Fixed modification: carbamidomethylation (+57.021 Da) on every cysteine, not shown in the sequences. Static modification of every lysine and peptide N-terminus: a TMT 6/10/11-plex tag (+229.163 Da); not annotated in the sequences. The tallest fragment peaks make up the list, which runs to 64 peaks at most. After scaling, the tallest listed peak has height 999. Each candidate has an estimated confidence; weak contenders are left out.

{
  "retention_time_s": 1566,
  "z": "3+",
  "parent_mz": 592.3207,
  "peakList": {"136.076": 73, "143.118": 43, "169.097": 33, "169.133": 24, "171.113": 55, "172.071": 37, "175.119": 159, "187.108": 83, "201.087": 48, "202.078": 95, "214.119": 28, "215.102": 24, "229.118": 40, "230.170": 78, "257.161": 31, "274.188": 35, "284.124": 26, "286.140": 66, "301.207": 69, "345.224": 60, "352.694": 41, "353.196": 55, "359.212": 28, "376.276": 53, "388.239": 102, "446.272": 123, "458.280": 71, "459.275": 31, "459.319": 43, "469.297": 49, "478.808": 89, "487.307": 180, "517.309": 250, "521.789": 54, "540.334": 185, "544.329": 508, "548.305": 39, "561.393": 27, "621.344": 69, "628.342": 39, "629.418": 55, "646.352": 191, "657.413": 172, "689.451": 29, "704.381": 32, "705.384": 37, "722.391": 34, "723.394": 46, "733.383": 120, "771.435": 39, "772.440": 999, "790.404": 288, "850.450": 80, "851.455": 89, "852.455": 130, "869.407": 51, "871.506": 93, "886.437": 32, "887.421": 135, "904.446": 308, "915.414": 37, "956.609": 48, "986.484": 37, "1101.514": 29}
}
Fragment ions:
* 175.119 = y1
* 274.188 = y2
* 345.224 = y3
* 446.272 = y4
* 517.309 = y5
* 646.352 = y6
* 733.383 = y7
* 790.404 = y8
* 904.446 = y9
* 301.207 = b1
* 388.239 = b2
* 487.307 = b3
* 544.329 = b4
* 657.413 = b5
* 772.440 = b6
* 871.506 = b7
* 257.161 = y2-NH3
* 628.342 = y6-H2O
* 886.437 = y9-H2O
* 887.421 = y9-NH3
* 986.484 = y10-NH3
* 1101.514 = y11-NH3
* 469.297 = b3-H2O
* 629.418 = a5
* 143.118 = int(GL-CO)
* 169.097 = int(SV-H2O)
* 171.113 = int(GL)
* 172.071 = int(NG)
* 187.108 = int(SV)
* 201.087 = int(EA)
* 214.119 = int(VN)
* 215.102 = int(DV)
* 229.118 = int(LD)
* 286.140 = int(GLD)
* 230.170 = cleaved tag
What it could be:
  ASVGLDVNGSEATAVR | 99%
Elemental formula: C71[13C]4H128N21[15N]O27; Precursor error: -1.2 ppm; Intensity explained: 74%; Bond coverage: 15 of 15; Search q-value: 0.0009; Neutral mass: 1773.940 Da; Termini: one end was not made by the enzyme; Order not fixed by the main ion series: none

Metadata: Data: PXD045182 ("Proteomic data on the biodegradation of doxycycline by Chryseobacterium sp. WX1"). Taxonomy: Chryseobacterium sp. P567. Recorded for this sample: strain: WX1; material: cells; time: 24 h; medium: doxycycline degradation medium. Peptides were produced with trypsin as the protease. Tandem mass spectra were obtained on Orbitrap Exploris 480 by means of HCD fragmentation.